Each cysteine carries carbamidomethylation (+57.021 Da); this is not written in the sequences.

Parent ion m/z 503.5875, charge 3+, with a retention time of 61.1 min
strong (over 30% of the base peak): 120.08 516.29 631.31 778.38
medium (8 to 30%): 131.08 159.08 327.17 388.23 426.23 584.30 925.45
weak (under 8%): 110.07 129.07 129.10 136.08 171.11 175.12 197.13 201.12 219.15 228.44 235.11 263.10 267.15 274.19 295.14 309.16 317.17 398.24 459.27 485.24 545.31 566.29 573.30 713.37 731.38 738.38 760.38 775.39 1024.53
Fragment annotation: 175.12 y1+ +R; 274.19 y2+ +V; 388.23 y3+ +N; 459.27 y4+ +A; 516.29 y5+ +G; 631.31 y6+ +D; 778.38 y7+ +F; 925.45 y8+ +F; 1024.53 y9+ +V; 159.08 b2+ +AS; 485.24 b5+ +PTQ; 584.30 b6+ +V; 731.38 b7+ +F; 760.38 y7-H2O+; 566.29 b6-H2O+; 713.37 b7-H2O+; 131.08 a2+; 129.07 int(GA); 235.11 int(FD-CO); 263.10 int(FD); 267.15 int(FF-CO); 295.14 int(FF); 309.16 int(PTQ-H2O); 327.17 int(PTQ); 426.23 int(PTQV); 573.30 int(PTQVF); 120.08 immonium F
Sequence: ASPTQVFFDGANVR 0.99
Mods: none
Formula: C67H101N19O21
Calculated mass: 1507.7419 Da
Precursor error: -0.8 ppm
Backbone bonds with an ion: 10 of 13
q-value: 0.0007
Measured neutral mass: 1507.741 Da
Stretches of unproven order: A1-S2, P3-Q5

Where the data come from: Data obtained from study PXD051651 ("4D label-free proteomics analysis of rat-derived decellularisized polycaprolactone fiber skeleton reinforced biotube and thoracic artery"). Sample origin: Rattus norvegicus. Sample details: material: decellularized polycaprolactone fiber reinforced biotube. Proteolytic enzyme: trypsin. MS2 spectra: HCD, acquired on Orbitrap Fusion.